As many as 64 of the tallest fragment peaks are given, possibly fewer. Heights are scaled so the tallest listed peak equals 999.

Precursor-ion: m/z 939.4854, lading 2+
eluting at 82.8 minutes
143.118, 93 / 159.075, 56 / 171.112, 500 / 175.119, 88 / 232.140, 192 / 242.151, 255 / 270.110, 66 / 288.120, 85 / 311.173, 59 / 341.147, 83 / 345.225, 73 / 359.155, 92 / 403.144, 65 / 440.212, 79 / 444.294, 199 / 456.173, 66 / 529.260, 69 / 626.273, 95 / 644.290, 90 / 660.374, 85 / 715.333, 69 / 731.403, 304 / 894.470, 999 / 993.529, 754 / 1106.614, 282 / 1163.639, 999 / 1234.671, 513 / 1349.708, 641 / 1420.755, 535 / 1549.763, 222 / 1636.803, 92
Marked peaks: 894.470 (y8+) | 1163.639 (y11+) | 993.529 (y9+) | 1349.708 (y13+) | 1420.755 (y14+) | 1234.671 (y12+) | 171.112 (b2+) | 731.403 (y7+) | 1106.614 (y10+) | 242.151 (b3+) | 1549.763 (y15+) | 444.294 (y4+) | 232.140 (y2+) | 626.273 (b7-H2O+) | 143.118 (a2+) | 359.155 (int(AASE)) | 1636.803 (y16+) | 644.290 (b7+) | 175.119 (y1+) | 660.374 (y6+) | 288.120 (int(ASE)) | 440.212 (b5-H2O+) | 345.225 (y3+) | 715.333 (b8+) | 529.260 (b6+) | 270.110 (int(ASE-H2O)) | 403.144 (int(SEAD)) | 311.173 (b4-H2O+) | 159.075 (int(AS))
Candidate: VAASEADAGLVYATDVIGR
Chance of being right: 0.99
Modified residues: none | Molecular formula: C81H132N22O29 | Theoretical neutral mass: 1876.9531 Da | Explained intensity: 98% | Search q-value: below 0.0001 | Precursor neutral mass: 1876.956 Da | Residues the ladder does not order: V1-A2, T14-D15

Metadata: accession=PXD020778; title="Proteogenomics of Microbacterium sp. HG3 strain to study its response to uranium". Sample species: Microbacterium sp. The sample: strain: HG3. The protein sample was treated with trypsin for digestion. For these measurements the instrument was Q Exactive HF.